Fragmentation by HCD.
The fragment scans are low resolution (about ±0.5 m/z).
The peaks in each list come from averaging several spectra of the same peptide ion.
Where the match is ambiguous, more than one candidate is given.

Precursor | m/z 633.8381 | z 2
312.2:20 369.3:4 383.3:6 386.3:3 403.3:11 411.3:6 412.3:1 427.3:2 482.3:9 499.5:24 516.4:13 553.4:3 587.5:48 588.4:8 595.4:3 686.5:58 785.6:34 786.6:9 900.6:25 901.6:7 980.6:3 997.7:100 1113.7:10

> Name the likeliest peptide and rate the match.
GPDPDVVAIVER [99%]

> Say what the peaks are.
y3-NH3: 386.3
y3: 403.3
b5: 482.3
y9²⁺: 499.5
y4: 516.4
a6: 553.4
y5: 587.5
y5 M+1: 588.4
y6: 686.5
y7: 785.6
y7 M+1: 786.6
y8: 900.6
y8 M+1: 901.6
y9-NH3: 980.6
y9: 997.7